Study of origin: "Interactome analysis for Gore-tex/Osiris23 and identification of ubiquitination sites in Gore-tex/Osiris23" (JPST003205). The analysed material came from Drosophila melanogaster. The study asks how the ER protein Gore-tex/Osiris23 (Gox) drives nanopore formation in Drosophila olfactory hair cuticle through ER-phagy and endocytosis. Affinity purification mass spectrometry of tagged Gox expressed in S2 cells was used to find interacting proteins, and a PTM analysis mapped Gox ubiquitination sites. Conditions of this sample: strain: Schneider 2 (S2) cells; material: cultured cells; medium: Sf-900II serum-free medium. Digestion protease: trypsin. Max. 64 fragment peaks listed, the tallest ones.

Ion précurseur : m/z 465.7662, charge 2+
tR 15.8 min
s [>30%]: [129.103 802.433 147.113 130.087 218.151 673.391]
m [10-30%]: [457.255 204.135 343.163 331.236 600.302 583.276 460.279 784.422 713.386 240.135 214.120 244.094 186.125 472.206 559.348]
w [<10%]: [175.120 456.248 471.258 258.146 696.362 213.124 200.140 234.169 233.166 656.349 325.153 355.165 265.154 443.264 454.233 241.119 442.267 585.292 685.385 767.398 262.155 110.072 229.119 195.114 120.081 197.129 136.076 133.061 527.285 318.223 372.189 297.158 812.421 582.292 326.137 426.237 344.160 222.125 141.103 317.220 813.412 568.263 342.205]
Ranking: {"KENVELAK": "uncertain", "KENVLEAK": "outside chance"}
The order of two neighbouring residues is in doubt.
Explained peaks (best match): 129.103 y_1-H2O, 130.087 y_1-NH3, 147.113 y_1, 186.125 internal NV-CO, 200.140 y_2-H2O, 214.120 internal NV, 218.151 y_2, 229.119 internal VE, 240.135 b_2-H2O, 241.119 b_2-NH3, 244.094 internal EN, 258.146 b_2, 325.153 internal ENV-H2O, 331.236 y_3, 342.205 internal VEL, 343.163 internal ENV, 355.165 b_3-NH3, 372.189 b_3, 442.267 y_4-H2O, 443.264 a_4, 454.233 b_4-NH3, 456.248 internal NVEL, 457.255 parent-NH3^2, 460.279 y_4, 471.258 b_4, 472.206 internal ENVE, 559.348 y_5, 582.292 b_5-H2O, 583.276 b_5-NH3, 600.302 b_5, 673.391 y_6, 696.362 b_6-NH3, 713.386 b_6, 767.398 b_7-NH3, 784.422 b_7, 802.433 y_7